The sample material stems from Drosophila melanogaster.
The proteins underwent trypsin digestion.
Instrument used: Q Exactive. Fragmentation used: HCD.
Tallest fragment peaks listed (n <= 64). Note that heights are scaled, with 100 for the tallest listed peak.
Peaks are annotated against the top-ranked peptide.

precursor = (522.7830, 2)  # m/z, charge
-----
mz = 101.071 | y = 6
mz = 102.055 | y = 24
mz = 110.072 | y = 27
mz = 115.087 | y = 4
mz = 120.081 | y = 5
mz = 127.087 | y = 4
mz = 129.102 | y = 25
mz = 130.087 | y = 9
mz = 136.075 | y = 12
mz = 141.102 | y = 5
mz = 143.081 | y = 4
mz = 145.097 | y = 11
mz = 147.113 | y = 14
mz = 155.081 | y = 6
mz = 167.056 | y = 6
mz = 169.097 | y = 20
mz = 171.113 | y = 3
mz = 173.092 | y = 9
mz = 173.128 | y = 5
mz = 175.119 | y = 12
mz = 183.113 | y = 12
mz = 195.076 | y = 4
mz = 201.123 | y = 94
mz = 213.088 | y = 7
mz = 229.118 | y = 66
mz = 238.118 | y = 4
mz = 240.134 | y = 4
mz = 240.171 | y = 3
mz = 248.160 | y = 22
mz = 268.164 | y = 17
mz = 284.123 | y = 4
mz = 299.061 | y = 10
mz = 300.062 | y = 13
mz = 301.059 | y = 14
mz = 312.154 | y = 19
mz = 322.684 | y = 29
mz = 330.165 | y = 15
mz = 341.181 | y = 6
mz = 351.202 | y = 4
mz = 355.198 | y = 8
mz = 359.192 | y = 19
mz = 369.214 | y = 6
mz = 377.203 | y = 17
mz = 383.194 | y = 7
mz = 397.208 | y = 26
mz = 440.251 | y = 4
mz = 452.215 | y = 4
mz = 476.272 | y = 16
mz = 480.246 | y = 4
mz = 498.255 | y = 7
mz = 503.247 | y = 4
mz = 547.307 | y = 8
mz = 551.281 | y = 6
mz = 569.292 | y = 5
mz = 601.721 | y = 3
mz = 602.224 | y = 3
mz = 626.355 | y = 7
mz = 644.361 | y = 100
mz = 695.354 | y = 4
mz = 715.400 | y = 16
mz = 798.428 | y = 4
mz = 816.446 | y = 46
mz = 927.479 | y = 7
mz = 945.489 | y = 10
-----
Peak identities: 147.11 = y1 +K, 248.16 = y2 +T, 377.20 = y3 +E, 476.27 = y4 +V, 547.31 = y5 +A, 644.36 = y6 +P, 322.68 = y6^2, 715.40 = y7 +A, 816.45 = y8 +T, 945.49 = y9 +E, 229.12 = b2 +VE, 330.17 = b3 +T, 498.26 = b5 +AP, 569.29 = b6 +A, 129.10 = y1-18, 130.09 = y1-17, 359.19 = y3-18, 626.36 = y6-18, 798.43 = y8-18, 927.48 = y9-18, 312.15 = b3-18, 383.19 = b4-18, 480.25 = b5-18, 551.28 = b6-18, 201.12 = a2, 141.10 = int AP-28, 145.10 = int TA-28, 155.08 = int TA-18, 169.10 = int AP, 171.11 = int AV, 173.09 = int TA, 240.13 = int APA, 268.16 = int PAV, 341.18 = int TAPA, 397.21 = int PAVE, 102.06 = immonium E
Suggested sequence: VETAPAVETK
ID confidence: very high
Share of listed intensity explained: 78% | Cleavages seen: 9 of 9 | Residues the ladder does not order: none